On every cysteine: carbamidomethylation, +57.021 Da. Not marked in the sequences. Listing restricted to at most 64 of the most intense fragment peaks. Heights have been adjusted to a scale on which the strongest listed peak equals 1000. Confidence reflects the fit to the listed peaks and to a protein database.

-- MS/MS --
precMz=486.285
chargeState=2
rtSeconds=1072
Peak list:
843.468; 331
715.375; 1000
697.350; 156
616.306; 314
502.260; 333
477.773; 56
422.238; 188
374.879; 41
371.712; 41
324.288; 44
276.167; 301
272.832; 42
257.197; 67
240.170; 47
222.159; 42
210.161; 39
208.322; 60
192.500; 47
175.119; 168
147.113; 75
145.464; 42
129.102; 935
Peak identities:
- y1 +R, 175.119
- y2 +T, 276.167
- y4 +PE, 502.260
- y5 +N, 616.306
- y6 +V, 715.375
- y7 +K, 843.468
- y7^2+, 422.238
- b2 +KK, 257.197
- b2-NH3, 240.170
- precursor-NH3^2+, 477.773
Proposed sequence: KKVNPETR [99%]
Modifications: none
Molecular formula: C41H74N14O13
Calculated monoisotopic mass: 970.5560 Da
Share of listed intensity explained: 64%
Cleavages seen: 6 of 7
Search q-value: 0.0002
From protein: Surfeit locus protein 1 (SURF1, Q15526)
Location: 185-192
Protein's organism: Homo sapiens

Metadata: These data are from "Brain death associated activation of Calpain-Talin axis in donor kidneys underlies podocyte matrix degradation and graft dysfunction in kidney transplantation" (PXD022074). Source species: Homo sapiens. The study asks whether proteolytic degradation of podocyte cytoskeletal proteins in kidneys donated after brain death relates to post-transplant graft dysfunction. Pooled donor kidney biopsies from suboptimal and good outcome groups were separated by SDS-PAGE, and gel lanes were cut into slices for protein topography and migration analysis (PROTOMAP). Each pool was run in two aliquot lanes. Sample conditions: run type: fraction series; material: kidney cortex biopsy, pooled; fraction: gel slice 17. The digest was prepared with trypsin. Recorded on Q Exactive HF.